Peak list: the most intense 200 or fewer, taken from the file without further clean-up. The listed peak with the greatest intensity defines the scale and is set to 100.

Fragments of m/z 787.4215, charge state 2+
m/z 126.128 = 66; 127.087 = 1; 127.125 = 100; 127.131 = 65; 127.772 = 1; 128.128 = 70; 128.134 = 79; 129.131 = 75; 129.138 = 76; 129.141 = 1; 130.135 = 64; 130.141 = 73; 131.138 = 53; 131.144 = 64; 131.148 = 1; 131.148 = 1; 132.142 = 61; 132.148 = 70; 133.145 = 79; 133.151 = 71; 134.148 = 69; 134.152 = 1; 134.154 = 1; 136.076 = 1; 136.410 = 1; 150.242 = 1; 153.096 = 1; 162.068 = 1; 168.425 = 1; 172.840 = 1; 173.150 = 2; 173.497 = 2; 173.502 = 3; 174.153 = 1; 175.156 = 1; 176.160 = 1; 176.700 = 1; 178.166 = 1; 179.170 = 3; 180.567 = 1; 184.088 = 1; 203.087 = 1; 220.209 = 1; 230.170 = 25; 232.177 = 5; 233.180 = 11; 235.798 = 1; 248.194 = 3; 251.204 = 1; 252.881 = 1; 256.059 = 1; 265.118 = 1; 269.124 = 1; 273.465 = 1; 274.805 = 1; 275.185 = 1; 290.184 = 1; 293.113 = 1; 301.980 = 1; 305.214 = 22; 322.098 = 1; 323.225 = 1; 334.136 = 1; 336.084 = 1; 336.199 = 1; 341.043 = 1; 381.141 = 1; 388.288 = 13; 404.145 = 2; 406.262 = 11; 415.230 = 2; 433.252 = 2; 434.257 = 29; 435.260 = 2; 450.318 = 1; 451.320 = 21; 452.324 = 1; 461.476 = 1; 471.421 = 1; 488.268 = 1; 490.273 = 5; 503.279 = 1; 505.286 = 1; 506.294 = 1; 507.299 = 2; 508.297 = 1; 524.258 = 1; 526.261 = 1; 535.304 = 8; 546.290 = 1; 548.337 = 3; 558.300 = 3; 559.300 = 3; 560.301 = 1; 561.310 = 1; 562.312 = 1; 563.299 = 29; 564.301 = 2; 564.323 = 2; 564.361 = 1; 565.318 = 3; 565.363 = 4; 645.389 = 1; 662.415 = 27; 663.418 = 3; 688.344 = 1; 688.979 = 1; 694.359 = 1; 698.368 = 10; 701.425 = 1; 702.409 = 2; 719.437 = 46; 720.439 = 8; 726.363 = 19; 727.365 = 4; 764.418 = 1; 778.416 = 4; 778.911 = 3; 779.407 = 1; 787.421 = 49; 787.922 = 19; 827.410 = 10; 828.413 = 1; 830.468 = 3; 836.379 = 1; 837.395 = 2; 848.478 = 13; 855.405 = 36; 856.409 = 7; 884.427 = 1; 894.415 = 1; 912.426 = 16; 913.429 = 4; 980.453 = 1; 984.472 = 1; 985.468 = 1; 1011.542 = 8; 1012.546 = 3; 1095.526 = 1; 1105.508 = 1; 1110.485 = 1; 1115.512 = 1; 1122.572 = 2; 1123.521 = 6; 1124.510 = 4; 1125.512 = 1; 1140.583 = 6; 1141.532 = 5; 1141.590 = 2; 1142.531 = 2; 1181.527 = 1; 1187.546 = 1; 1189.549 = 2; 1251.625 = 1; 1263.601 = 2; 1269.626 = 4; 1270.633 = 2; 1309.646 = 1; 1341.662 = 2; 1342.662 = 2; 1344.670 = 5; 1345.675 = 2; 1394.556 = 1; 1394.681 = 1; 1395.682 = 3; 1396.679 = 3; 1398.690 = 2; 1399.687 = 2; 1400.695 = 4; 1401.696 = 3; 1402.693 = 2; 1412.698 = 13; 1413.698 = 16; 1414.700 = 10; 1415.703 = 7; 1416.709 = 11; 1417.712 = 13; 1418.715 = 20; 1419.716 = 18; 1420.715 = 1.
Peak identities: 126.128: reporter ion; 127.125: reporter ion; 127.131: reporter ion; 128.128: reporter ion; 128.134: reporter ion; 129.131: reporter ion; 129.138: reporter ion; 129.141: reporter ion; 130.135: reporter ion; 130.141: reporter ion; 131.138: reporter ion; 131.144: reporter ion; 131.148: reporter ion; 131.148: reporter ion; 132.142: reporter ion; 132.148: reporter ion; 133.145: reporter ion; 133.151: reporter ion; 134.148: reporter ion; 134.152: reporter ion; 134.154: reporter ion; 136.076: imm. Y; 265.118: EY-CO internal; 269.124: GPN internal; 293.113: EY internal; 305.214: cleaved tag; 406.262: a1; 434.257: b1; 435.260: b1 isotope; 451.320: y1; 452.324: y1 isotope; 535.304: a2; 548.337: y2-NH3; 563.299: b2; 564.301: b2 isotope; 565.363: y2; 645.389: y3-NH3; 662.415: y3; 663.418: y3 isotope; 698.368: a3; 701.425: y4-H2O; 702.409: y4-NH3; 719.437: y4; 720.439: y4 isotope; 726.363: b3; 727.365: b3 isotope; 778.416: p-H2O 2+; 778.911: p-H2O 2+ isotope; 779.407: p-H2O 2+ 2nd isotope; 787.421: p 2+; 787.922: p 2+ isotope; 827.410: a4; 828.413: a4 isotope; 830.468: y5-H2O; 837.395: b4-H2O; 848.478: y5; 855.405: b4; 856.409: b4 isotope; 884.427: a5; 894.415: b5-H2O; 912.426: b5; 913.429: b5 isotope; 1011.542: y6; 1012.546: y6 isotope; 1095.526: a7; 1105.508: b7-H2O; 1122.572: y7-H2O; 1123.521: b7; 1140.583: y7; 1141.590: y7 isotope
Peptide: [TMTpro]-EEYEGPNK[TMTpro]
Assignment confidence: 0.99
Formula: C57[13C]14H110N12[15N]4O23
Monoisotopic mass: 1572.8281 Da
Precursor mass error: +0.2 ppm
Share of listed intensity explained: 84%
Protein match: Splicing factor proline and glutamine rich (Sfpq, A0ABZ3NND6)
Species: Rattus norvegicus
Neutral mass: 1572.828 Da
Residues whose order the peaks leave open: none

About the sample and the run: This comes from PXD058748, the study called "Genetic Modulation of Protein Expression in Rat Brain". The sample was prepared from Rattus norvegicus. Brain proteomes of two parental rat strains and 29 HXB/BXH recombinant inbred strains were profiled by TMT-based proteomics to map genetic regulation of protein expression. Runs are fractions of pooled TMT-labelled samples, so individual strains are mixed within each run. Conditions of this sample: material: whole brain. Proteins were digested with trypsin. Acquisition details: instrument Orbitrap Fusion, fragmentation HCD.